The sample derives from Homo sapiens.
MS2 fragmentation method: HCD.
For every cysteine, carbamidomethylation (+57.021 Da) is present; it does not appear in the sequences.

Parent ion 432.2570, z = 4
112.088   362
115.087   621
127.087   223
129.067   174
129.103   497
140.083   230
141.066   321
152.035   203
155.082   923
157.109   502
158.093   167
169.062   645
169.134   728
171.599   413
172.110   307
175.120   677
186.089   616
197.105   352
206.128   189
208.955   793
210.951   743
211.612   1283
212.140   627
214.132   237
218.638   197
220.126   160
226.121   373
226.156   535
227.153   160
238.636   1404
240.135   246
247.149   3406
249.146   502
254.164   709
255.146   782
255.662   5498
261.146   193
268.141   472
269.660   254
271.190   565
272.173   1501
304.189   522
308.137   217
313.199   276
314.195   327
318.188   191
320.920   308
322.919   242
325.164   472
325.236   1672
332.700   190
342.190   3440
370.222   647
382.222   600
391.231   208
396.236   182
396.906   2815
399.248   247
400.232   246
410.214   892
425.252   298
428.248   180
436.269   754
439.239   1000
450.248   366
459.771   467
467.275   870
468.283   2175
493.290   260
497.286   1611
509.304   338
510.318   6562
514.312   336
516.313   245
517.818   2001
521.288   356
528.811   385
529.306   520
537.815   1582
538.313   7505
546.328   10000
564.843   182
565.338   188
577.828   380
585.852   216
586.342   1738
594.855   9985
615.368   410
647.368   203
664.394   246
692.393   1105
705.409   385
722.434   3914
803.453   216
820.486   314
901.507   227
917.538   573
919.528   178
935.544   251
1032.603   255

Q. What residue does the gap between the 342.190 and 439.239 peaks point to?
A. The residue mass of proline (P) is 97.053, which matches the gap of 97.049.

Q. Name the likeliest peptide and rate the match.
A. GQRPVPGVGRPKPQPR
Reliability: 99%
Close rivals: none close

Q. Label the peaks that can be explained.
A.
* 175.120 = y1
* 272.173 = y2
* 400.232 = y3
* 497.286 = y4
* 249.146 = y4^2
* 722.434 = y6
* 468.283 = y8^2
* 517.818 = y9^2
* 546.328 = y10^2
* 594.855 = y11^2
* 396.906 = y11^3
* 514.312 = y14^3
* 186.089 = b2
* 342.190 = b3
* 171.599 = b3^2
* 439.239 = b4
* 220.126 = b4^2
* 538.313 = b5
* 269.660 = b5^2
* 318.188 = b6^2
* 692.393 = b7
* 396.236 = b8^2
* 615.368 = b12^2
* 157.109 = y1-18
* 254.164 = y2-18
* 255.146 = y2-17
* 382.222 = y3-18
* 705.409 = y6-17
* 459.771 = y8-17^2
* 509.304 = y9-17^2
* 537.815 = y10-17^2
* 586.342 = y11-17^2
* 169.062 = b2-17
* 325.164 = b3-17
* 211.612 = b4-17^2
* 521.288 = b5-17
* 261.146 = b5-17^2
* 158.093 = a2
* 314.195 = a3
* 510.318 = a5
* 664.394 = a7
* 127.087 = internal PG-28
* 155.082 = internal PG
* 214.132 = internal GR
* 226.121 = internal PQ
* 226.156 = internal PK
* 313.199 = internal VGR
* 370.222 = internal GVGR
* 467.275 = internal PGVGR
* 112.088 = immonium R-17

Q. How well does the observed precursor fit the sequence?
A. Taking 432.2550 as the calculated m/z, the error equals +4.5 ppm.

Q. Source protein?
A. Unconventional myosin-If (MYO1F, O00160), residues 1025 to 1040.